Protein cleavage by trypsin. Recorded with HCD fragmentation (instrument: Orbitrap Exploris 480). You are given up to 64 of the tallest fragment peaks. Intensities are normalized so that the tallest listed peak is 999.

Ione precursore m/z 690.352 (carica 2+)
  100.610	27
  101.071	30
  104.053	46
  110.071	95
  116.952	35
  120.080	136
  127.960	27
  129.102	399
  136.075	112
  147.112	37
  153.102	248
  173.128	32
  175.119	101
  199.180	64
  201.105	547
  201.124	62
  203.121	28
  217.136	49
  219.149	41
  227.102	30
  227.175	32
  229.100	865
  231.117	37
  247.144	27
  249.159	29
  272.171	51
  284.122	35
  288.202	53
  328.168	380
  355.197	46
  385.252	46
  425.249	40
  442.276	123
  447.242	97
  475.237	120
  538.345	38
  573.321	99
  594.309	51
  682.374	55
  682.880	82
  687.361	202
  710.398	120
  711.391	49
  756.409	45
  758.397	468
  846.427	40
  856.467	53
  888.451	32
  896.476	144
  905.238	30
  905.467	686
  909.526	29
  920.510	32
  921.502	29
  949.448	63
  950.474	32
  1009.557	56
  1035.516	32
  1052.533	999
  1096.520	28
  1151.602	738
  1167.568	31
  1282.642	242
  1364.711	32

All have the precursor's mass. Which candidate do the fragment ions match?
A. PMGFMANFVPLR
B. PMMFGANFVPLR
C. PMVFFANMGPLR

PMVFFANMGPLR, labeled C. Matching the b and y ions to the spectrum gives 6 for A, 6 for B and 14 for C.

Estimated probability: 0.99
Assignments: 175.119 y1+, 288.202 y2+, 385.252 y3+, 442.276 y4+, 573.321 y5+, 687.361 y6+, 758.397 y7+, 905.467 y8+, 1052.533 y9+, 1151.602 y10+, 1282.642 y11+, 229.100 b2+, 328.168 b3+, 475.237 b4+, 425.249 y4-NH3+, 1035.516 y9-NH3+, 201.105 a2+, 447.242 a4+, 203.121 MV-CO internal, 219.149 VF-CO internal, 231.117 MV internal, 247.144 VF internal, 104.053 imm(M), 120.080 imm(F)